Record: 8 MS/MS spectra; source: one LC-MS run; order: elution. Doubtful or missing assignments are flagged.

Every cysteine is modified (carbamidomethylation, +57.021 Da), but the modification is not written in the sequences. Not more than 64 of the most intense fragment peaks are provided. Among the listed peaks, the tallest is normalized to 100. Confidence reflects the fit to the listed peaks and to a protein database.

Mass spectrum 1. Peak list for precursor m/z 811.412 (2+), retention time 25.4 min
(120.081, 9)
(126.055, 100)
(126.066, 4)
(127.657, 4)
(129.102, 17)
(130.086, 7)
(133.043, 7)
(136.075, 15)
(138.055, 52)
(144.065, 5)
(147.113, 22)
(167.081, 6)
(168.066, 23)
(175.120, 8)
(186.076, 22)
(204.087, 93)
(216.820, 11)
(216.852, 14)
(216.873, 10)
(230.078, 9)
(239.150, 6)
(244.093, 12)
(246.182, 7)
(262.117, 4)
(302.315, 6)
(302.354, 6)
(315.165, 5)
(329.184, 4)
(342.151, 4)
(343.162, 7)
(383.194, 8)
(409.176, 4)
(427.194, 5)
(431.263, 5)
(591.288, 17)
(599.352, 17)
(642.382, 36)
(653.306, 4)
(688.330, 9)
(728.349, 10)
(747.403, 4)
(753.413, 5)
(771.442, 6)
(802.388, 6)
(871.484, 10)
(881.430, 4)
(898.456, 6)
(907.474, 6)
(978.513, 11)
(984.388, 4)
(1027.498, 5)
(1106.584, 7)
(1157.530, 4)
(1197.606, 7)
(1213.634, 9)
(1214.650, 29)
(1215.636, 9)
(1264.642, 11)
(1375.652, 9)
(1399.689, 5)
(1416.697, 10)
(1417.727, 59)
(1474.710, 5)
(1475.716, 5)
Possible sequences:
1. VRPSLTEDEYNAVK selected as M+1	fair, 80%
Peak assignments: y1-H2O+ at 129.102, y1-NH3+ at 130.086, immonium Y at 136.075, y1+ at 147.113, b2-NH3+ at 239.150, y2+ at 246.182, y4+ at 431.263, y10++ at 591.288, b12++ at 688.330, b8-NH3+ at 881.430, b8+ at 898.456, b9+ at 1027.498, b12+ at 1375.652, b13+ at 1474.710, b13+ iso1 at 1475.716

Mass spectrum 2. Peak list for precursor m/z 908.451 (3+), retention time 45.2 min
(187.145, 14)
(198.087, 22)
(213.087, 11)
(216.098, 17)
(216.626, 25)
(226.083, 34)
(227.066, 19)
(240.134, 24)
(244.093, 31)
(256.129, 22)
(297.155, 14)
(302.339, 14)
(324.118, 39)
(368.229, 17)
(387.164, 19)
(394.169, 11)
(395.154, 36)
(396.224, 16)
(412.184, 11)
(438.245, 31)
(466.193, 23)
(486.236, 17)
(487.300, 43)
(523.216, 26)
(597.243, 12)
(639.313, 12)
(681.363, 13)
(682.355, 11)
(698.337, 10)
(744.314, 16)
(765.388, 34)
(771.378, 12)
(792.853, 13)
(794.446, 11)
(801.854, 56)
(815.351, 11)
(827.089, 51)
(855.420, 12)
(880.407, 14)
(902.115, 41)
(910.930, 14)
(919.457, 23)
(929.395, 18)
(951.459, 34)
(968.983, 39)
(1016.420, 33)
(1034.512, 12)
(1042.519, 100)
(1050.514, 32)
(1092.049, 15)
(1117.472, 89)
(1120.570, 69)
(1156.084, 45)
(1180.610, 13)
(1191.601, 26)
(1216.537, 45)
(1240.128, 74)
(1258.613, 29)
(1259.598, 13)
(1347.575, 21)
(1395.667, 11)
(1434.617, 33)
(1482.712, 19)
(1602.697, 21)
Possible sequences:
1. QDPAAGVFVQNLSHHAVADYDAIQR selected as M+1	firm, 99%
Peak assignments: int. DP at 213.087, a2+ at 216.098, b2-H2O+ at 226.083, b2-NH3+ at 227.066, int. PAA at 240.134, b2+ at 244.093, int. PAAG at 297.155, b3-NH3+ at 324.118, b4-H2O+ at 394.169, b4-NH3+ at 395.154, int. PAAGV at 396.224, b4+ at 412.184, b5-NH3+ at 466.193, y4+ at 487.300, b6-NH3+ at 523.216, b7+ at 639.313, y12++ at 698.337, y6+ at 765.388, y23+++ at 827.089, y15++ at 855.420, y7+ at 880.407, precursor-H2O+++ at 902.115, y16-NH3++ at 910.930, y16++ at 919.457, y8+ at 951.459, y17++ at 968.983, y18++ at 1042.519, y9+ at 1050.514, y19++ at 1092.049, y20++ at 1120.570, y21++ at 1156.084, y22++ at 1191.601, y23++ at 1240.128, y11+ at 1258.613, y12+ at 1395.667, y13+ at 1482.712

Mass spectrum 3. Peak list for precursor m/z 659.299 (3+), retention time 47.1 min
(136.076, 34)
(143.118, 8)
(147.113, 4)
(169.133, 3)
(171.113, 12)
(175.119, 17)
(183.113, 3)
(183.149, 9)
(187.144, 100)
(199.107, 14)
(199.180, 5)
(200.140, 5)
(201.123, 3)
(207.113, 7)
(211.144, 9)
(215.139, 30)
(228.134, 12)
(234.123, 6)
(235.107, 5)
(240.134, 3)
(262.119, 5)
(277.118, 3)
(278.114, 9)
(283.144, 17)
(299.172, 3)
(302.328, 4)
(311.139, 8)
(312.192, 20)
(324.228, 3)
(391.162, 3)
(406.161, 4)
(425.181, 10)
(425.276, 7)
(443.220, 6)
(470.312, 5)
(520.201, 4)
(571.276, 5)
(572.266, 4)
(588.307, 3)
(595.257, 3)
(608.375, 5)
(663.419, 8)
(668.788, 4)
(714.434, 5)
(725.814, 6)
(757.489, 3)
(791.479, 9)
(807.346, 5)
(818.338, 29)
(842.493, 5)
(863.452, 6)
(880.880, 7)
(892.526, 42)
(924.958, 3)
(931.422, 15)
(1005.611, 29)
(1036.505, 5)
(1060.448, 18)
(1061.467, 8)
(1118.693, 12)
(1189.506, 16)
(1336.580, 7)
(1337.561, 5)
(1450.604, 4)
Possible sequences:
1. TLFYNFEEICSQMHR selected as M+1	firm, 99%
Peak assignments: immonium Y at 136.076, y1+ at 175.119, a2+ at 187.144, b2+ at 215.139, int. NF-CO at 234.123, int. NF at 262.119, int. FE at 277.118, int. YN at 278.114, int. FY-CO at 283.144, int. FY at 311.139, int. NFE at 391.162, int. FEE at 406.161, int. FYN at 425.181, y3+ at 443.220, int. NFEE at 520.201, y4+ at 571.276, y9++ at 595.257, y10++ at 668.788, y11++ at 725.814, y12++ at 807.346, y6+ at 818.338, y13++ at 880.880, y7+ at 931.422, y9+ at 1189.506, y10+ at 1336.580

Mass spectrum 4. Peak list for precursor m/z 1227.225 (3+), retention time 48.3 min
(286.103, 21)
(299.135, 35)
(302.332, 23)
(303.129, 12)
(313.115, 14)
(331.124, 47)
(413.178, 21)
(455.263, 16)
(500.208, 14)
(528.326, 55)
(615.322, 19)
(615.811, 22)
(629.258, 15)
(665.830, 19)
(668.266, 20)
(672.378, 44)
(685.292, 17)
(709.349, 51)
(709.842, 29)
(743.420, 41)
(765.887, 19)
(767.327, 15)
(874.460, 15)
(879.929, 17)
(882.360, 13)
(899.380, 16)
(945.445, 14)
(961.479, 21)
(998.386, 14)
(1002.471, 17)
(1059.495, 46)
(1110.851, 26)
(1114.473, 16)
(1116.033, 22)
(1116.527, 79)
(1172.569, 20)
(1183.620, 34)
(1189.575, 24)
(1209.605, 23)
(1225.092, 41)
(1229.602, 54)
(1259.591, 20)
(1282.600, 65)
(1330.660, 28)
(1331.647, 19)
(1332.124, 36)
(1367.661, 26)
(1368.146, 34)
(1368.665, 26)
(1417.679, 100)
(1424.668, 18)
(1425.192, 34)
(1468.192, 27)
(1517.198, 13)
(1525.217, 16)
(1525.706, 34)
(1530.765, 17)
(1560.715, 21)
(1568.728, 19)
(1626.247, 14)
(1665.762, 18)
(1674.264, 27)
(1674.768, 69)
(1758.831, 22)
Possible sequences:
1. DAGSPN[Deamidated]SNSNAVDAFINNMNNISTGPNSMAGSPQRK selected as M+1	tentative, 45%
2. DAGSPNSNSNAVDAFINNMNNISTGPNSMAGSPQRK selected as M+2	speculative, 30%
3. DAGSPNSN[Deamidated]SNAVDAFINNMNNISTGPNSMAGSPQRK selected as M+1	speculative, 10%
Peak assignments (best match): int. PNS at 299.135, a4+ at 303.129, b4-H2O+ at 313.115, b4+ at 331.124, y4+ at 528.326, y13++ at 665.830, y6+ at 672.378, y14++ at 709.349, y7+ at 743.420, y15++ at 765.887, y8+ at 874.460, y17++ at 879.929, y18++ at 945.445, y9+ at 961.479, b11-H2O+ at 998.386, y19++ at 1002.471, y20++ at 1059.495, y21++ at 1116.033, y21++ iso1 at 1116.527, y11+ at 1172.569, y22++ at 1189.575, y23++ at 1225.092, y12+ at 1229.602, y24++ at 1282.600, y13+ at 1330.660, y25++ at 1332.124, y26++ at 1367.661, y14+ at 1417.679, y27++ at 1424.668, y28++ at 1468.192, y29++ at 1525.217, y15+ at 1530.765, y30++ at 1568.728, y31++ at 1626.247, y32-H2O++ at 1665.762, y32++ at 1674.768, y17+ at 1758.831

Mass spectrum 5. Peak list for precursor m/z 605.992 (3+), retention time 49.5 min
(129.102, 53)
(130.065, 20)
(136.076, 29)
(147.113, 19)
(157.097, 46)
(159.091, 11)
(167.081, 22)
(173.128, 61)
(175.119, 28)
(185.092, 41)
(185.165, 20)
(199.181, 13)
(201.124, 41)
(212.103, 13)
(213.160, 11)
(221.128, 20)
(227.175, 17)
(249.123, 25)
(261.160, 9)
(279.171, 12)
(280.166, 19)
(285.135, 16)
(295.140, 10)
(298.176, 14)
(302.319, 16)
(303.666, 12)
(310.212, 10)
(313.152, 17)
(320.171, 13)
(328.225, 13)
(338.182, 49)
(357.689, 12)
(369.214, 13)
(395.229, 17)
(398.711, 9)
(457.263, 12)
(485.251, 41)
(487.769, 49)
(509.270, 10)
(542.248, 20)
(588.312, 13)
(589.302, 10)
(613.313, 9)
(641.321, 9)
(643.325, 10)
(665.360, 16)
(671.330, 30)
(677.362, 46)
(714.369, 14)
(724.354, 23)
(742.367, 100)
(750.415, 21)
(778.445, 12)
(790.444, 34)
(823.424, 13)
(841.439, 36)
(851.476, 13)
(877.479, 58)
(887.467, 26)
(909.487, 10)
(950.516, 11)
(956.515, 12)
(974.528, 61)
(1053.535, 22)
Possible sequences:
1. SIHFWAVPSLAPNTFK selected as M+1	firm, 99%
Peak assignments: y1-H2O+ at 129.102, y1+ at 147.113, int. PS-CO at 157.097, immonium W at 159.091, int. PS-H2O at 167.081, a2+ at 173.128, int. PS at 185.092, b2+ at 201.124, int. PN at 212.103, int. TF-CO at 221.128, int. TF at 249.123, int. PSL-H2O at 280.166, int. HF at 285.135, int. PNT-H2O at 295.140, int. PSL at 298.176, y5++ at 303.666, int. PNT at 313.152, b3-H2O+ at 320.171, b3+ at 338.182, int. PSLA at 369.214, y3+ at 395.229, b4+ at 485.251, y9++ at 487.769, y4+ at 509.270, int. HFWA at 542.248, y5-H2O+ at 588.312, y5-NH3+ at 589.302, b5+ at 671.330, y6+ at 677.362, a6+ at 714.369, b6-H2O+ at 724.354, b6+ at 742.367, y7+ at 790.444, b7-H2O+ at 823.424, b7+ at 841.439, y8+ at 877.479, y9-H2O+ at 956.515, y9+ at 974.528

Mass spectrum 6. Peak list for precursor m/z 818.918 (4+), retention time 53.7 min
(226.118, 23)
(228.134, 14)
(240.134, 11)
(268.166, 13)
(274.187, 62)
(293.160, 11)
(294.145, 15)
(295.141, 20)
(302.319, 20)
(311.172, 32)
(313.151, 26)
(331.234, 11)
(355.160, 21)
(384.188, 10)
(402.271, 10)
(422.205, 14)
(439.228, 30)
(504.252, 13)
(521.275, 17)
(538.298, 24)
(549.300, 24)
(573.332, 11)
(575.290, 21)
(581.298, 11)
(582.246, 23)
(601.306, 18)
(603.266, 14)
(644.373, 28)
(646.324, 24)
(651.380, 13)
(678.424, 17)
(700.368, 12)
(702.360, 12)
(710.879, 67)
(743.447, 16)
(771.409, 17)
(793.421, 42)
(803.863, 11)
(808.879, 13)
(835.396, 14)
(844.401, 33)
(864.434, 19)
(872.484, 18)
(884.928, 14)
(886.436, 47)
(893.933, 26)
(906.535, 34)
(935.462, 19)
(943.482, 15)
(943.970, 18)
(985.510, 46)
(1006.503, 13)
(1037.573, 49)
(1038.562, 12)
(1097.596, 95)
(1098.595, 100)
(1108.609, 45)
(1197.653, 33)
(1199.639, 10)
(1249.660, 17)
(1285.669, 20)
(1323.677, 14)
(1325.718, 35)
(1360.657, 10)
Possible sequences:
1. EKETDPSVHTPTFFAVVVSTPQEVALADVR selected as M+3	good, 90%
Peak assignments: b2-H2O+ at 240.134, y2+ at 274.187, int. PQE at 355.160, y10++ at 549.300, y5+ at 573.332, b5+ at 603.266, y6+ at 644.373, y7+ at 743.447, b14++ at 808.879, b15-H2O++ at 835.396, b15++ at 844.401, y8+ at 872.484, b16-H2O++ at 884.928, b16++ at 893.933, b17++ at 943.482, y10+ at 1097.596, y10+ iso1 at 1098.595, y12+ at 1285.669, y25-NH3++ at 1325.718

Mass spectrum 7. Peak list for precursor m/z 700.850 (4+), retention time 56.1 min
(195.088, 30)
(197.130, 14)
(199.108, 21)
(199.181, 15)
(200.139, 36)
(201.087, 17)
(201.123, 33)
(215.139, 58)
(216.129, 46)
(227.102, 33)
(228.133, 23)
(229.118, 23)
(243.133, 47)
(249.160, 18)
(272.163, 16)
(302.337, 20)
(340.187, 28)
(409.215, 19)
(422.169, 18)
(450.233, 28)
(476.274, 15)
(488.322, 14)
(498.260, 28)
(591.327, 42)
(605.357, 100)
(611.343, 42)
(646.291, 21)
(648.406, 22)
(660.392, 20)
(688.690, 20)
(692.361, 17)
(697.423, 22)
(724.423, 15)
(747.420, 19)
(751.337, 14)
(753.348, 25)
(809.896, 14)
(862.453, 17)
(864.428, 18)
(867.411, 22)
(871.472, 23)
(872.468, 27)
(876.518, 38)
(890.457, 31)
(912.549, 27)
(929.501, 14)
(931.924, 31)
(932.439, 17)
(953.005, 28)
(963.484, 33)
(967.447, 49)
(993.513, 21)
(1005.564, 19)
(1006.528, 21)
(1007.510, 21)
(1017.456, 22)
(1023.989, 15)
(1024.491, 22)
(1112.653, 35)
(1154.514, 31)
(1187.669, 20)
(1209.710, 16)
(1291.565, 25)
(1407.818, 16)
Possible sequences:
1. AAPELSAIIAEDITIHHMLYCSTSR selected as M+1	good, 90%
Peak assignments: y4+ at 450.233, y10++ at 646.291, y12++ at 753.348, y13++ at 809.896, y14++ at 867.411, y15++ at 931.924, y16++ at 967.447, y8+ at 1017.456, y17++ at 1023.989, y17++ iso1 at 1024.491, y9+ at 1154.514, y10+ at 1291.565

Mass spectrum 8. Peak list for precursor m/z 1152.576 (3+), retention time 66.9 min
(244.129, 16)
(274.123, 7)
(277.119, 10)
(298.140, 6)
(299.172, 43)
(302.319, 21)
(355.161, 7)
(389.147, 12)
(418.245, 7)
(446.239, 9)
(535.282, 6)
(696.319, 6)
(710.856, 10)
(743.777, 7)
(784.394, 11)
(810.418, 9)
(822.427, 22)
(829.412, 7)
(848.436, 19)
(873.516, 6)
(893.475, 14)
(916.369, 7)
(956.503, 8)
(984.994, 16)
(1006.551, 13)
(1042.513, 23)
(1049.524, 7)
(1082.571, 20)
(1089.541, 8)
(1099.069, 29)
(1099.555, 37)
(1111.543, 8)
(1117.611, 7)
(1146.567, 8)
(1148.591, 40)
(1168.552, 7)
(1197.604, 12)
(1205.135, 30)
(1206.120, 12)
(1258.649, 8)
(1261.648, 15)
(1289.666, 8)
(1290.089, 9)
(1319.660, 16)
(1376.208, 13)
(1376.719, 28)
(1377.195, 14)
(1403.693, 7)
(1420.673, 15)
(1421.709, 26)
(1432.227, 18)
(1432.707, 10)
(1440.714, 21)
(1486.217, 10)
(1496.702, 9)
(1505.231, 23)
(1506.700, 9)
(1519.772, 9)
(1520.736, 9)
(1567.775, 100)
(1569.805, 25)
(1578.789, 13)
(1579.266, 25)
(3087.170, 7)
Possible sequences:
1. LGQFEENDLLVIDCLKPCLDFLSSLTATSR selected as M+1	firm, 99%
Peak assignments: int. CL at 274.123, int. FE at 277.119, b3+ at 299.172, int. IDC at 389.147, a4+ at 418.245, b4+ at 446.239, y5+ at 535.282, y14++ at 784.394, y8+ at 822.427, y15++ at 848.436, b8-NH3+ at 916.369, y17++ at 984.994, y18++ at 1042.513, y10+ at 1082.571, y19++ at 1099.069, precursor-NH3+++ at 1146.567, y20++ at 1148.591, y11+ at 1197.604, y21++ at 1205.135, b11+ at 1258.649, y22++ at 1261.648, y24++ at 1376.208, y24++ iso1 at 1376.719, y25-NH3++ at 1432.227, y25++ at 1440.714, y26++ at 1505.231, y14+ at 1567.775, y27-H2O++ at 1569.805, y27++ at 1578.789

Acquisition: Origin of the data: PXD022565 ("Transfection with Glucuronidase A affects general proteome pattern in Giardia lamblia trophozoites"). This sample is of Giardia duodenalis assemblage B origin. Trophozoite pellets lysed in 8 M urea, reduced, alkylated, acetone precipitated, trypsin digested; 500 ng injected in triplicate on EASY-nLC 1000 C18 60 min gradient, Q Exactive HF, top-15 data-dependent acquisition. Recorded for this sample: strain: WBC6; material: trophozoites; genotype: wild type (untransfected); medium: modified TYI-S-33. The peptides result from digestion with trypsin. How were the spectra acquired? On Q Exactive HF, using HCD.